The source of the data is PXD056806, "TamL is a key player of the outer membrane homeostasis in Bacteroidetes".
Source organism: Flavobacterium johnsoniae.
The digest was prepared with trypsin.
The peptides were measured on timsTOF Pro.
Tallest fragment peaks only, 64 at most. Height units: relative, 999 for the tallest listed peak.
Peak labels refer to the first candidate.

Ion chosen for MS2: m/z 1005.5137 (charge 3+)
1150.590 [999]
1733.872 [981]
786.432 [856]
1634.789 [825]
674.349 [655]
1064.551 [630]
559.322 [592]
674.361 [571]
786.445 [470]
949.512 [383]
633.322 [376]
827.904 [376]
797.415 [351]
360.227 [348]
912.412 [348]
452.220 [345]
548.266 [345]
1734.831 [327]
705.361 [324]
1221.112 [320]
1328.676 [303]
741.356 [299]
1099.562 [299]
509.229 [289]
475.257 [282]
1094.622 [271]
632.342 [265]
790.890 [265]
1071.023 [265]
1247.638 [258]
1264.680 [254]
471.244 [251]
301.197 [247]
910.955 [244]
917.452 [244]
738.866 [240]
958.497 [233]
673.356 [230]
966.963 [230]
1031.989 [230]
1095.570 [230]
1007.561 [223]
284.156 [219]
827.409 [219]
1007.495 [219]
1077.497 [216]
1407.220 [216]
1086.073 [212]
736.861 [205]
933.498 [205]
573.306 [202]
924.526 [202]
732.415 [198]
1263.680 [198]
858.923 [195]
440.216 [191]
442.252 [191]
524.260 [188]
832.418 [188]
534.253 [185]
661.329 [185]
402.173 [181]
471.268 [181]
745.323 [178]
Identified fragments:
360.227	y3
559.322	y5
673.356	y6
786.445	y7
949.512	y8
475.257	y8^2
1150.590	y10
1263.680	y11
632.342	y11^2
705.361	b7
1077.497	b10-NH3
1634.789	b16-H2O
1733.872	b17-H2O
1734.831	b17-NH3
1264.680	y11 iso1
Call: NAITASFNQFGITDATVISNYLNQANVK (0.90)
Calculated monoisotopic mass: 3013.5145 Da; Error: +1.6 ppm; Intensity explained: 33%; Bonds covered: 8 of 27; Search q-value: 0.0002; Residues whose order the peaks leave open: N1-F7, N8-V17, S19-N20, Q24-A25, N26-K28